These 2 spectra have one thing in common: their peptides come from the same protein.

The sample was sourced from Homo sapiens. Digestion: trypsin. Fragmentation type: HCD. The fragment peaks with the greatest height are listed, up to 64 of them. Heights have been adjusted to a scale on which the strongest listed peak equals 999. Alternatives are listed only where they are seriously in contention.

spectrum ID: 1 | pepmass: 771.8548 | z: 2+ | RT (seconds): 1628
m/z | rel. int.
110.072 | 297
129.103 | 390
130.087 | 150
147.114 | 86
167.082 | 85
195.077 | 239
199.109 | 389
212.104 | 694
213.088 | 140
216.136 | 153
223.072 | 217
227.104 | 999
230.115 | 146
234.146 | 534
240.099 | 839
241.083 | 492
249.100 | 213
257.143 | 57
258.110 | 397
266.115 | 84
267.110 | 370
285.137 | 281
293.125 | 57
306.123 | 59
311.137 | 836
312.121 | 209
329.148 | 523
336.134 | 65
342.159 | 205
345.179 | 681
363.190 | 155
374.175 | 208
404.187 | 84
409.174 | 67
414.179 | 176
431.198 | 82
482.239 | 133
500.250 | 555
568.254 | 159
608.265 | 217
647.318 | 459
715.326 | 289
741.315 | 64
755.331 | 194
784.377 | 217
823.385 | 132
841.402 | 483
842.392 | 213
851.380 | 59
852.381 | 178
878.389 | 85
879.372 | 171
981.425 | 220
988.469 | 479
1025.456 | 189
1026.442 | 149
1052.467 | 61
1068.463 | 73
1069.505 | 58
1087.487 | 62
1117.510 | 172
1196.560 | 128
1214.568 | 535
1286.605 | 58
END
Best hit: QEAPEFGHFHESK 0.99
Marked peaks: 110.072 [immonium H], 129.103 [y1-H2O], 130.087 [y1-NH3], 147.114 [y1], 199.109 [internal PE-CO], 216.136 [y2-H2O], 227.104 [internal PE], 230.115 [a2], 234.146 [y2], 240.099 [b2-H2O], 241.083 [b2-NH3], 249.100 [internal HE-H2O], 257.143 [internal HF-CO], 258.110 [b2], 267.110 [internal HE], 285.137 [internal HF], 311.137 [b3-H2O], 312.121 [b3-NH3], 329.148 [b3], 342.159 [internal FGH], 345.179 [y3-H2O], 363.190 [y3], 374.175 [internal PEF], 409.174 [b4-NH3], 414.179 [internal FHE], 431.198 [internal PEFG], 482.239 [y4-H2O], 500.250 [y4], 568.254 [internal PEFGH], 647.318 [y5], 715.326 [internal PEFGHF], 784.377 [y6], 823.385 [y7-H2O], 841.402 [y7], 878.389 [b8-H2O], 879.372 [b8-NH3], 988.469 [y8], 1025.456 [b9-H2O], 1026.442 [b9-NH3], 1117.510 [y9], 1196.560 [y10-H2O], 1214.568 [y10]

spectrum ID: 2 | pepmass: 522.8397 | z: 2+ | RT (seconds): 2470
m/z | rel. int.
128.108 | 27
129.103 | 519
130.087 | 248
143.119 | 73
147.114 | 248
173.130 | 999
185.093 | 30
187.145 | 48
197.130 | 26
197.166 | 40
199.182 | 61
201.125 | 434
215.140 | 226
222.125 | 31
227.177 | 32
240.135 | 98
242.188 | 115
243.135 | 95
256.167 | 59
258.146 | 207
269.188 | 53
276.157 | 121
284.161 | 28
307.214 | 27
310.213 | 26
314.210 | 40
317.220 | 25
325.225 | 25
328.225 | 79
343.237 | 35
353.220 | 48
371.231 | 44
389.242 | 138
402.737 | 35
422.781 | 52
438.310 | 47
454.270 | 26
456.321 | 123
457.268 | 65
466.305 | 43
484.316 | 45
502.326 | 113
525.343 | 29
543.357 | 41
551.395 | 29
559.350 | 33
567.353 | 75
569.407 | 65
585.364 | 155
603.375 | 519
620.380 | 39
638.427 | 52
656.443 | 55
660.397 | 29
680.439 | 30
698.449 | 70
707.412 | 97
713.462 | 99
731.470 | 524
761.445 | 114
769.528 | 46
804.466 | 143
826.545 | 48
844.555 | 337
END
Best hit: SLIKTLLEK 0.99
Marked peaks: 129.103 [y1-H2O], 130.087 [y1-NH3], 147.114 [y1], 173.130 [a2], 187.145 [internal TL-CO], 197.130 [internal TL-H2O], 199.182 [internal LI-CO], 201.125 [b2], 215.140 [internal TL], 227.177 [internal LI], 242.188 [internal IK], 243.135 [internal LE], 258.146 [y2-H2O], 276.157 [y2], 310.213 [internal TLL-H2O], 314.210 [b3], 325.225 [internal IKT-H2O], 328.225 [internal TLL], 343.237 [internal IKT], 371.231 [y3-H2O], 389.242 [y3], 422.781 [y7²⁺], 456.321 [internal LIKT], 457.268 [internal TLLE], 484.316 [y4-H2O], 502.326 [y4], 525.343 [b5-H2O], 543.357 [b5], 585.364 [y5-H2O], 603.375 [y5], 638.427 [b6-H2O], 656.443 [b6], 713.462 [y6-H2O], 731.470 [y6], 769.528 [b7], 826.545 [y7-H2O], 844.555 [y7]

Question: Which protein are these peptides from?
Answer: Zinc transporter ZIP12 (SLC39A12, Q504Y0).

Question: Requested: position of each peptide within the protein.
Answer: SLIKTLLEK (63-71), QEAPEFGHFHESK (430-442).

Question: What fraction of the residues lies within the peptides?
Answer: Covered residues: 22/691 (3%).